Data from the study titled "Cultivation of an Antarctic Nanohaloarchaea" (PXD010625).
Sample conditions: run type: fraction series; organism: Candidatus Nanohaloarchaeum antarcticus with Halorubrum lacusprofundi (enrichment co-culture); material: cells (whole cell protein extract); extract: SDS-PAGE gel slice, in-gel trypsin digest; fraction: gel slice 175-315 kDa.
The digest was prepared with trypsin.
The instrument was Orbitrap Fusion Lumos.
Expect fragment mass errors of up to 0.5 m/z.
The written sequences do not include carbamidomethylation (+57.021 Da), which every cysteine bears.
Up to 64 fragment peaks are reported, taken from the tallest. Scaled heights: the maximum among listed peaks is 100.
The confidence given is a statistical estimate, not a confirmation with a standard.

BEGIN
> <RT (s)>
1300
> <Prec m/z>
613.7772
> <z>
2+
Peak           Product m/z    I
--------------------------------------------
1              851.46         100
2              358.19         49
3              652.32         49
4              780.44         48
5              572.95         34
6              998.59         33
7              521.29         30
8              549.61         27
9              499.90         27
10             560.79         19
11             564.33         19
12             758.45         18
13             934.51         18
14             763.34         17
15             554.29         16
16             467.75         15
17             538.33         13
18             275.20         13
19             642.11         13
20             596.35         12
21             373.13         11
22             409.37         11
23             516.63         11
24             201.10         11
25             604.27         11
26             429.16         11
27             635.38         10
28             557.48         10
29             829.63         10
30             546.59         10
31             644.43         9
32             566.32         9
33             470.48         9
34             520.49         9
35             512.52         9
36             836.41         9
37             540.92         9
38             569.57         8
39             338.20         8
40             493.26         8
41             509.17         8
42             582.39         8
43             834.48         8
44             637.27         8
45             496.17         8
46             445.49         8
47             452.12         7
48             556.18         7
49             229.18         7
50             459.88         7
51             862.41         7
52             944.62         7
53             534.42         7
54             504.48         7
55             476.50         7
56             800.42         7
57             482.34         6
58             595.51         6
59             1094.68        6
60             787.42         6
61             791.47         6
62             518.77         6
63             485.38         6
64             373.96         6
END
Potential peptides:
1) EVM[Oxidation]AQNEAYR (confidence 99%)
Precursor error: +0.1 ppm; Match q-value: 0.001; Order not shown by the fragments: Y9-R10
Peaks accounted for: a2 at 201.10, b2 at 229.18, y2 at 338.20, b3-18 at 358.19, y3 at 409.37, b4-18 at 429.16, y8^2+ at 499.90, y4-17 at 521.29, y4 at 538.33, y9^2+ at 549.61, y5-17 at 635.38, y5 at 652.32, y6 at 780.44, b7-18 at 800.42, y7-17 at 834.48, y7 at 851.46, y8 at 998.59